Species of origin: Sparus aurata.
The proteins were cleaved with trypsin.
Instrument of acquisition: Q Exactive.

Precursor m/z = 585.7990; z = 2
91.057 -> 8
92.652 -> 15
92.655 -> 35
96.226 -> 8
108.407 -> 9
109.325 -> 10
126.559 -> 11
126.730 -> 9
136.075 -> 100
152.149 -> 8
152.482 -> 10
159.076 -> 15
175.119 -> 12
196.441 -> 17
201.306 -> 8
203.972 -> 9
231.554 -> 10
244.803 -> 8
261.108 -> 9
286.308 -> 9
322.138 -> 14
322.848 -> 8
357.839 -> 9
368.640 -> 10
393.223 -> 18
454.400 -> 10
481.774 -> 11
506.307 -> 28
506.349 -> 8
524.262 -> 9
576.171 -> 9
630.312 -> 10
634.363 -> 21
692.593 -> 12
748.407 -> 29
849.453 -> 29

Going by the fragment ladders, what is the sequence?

The precursor has m/z 585.7990 and charge 2+, which gives a neutral mass of 1169.583 Da.

The y ladder begins at 19.018 (water plus a proton) and is read from the C-terminus:
y1 175.119: +156.101 = R
y3 393.223: +218.104 = possibly A + F
y4 506.307: +113.084 = L/I
y5 634.363: +128.056 = Q
y6 748.407: +114.044 = N
y7 849.453: +101.046 = T
The last y ion falls 321.14 short of MH+, which corresponds to residues left unassigned

Here is the b series, read from the N-terminus and starting from a proton (1.007):
b2 159.076: +158.069 = possibly A + S, or G + T
b3 322.138: +163.062 = Y

These singly charged ions give only part of the sequence: <158.069>YTNQL<218.104>R. L stands for leucine or isoleucine, which have the same mass.

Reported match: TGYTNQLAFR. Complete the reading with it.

TG weighs 158.069, for the gap of 158.069.
AF weighs 218.106, for the gap of 218.104.
Total: 1169.583 Da calculated, 1169.583 Da from the precursor.

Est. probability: 99%
Fragment ions:
mz,ion
136.075,imm. Y
159.076,b2
175.119,y1
322.138,b3
393.223,y3
506.307,y4
634.363,y5
748.407,y6
849.453,y7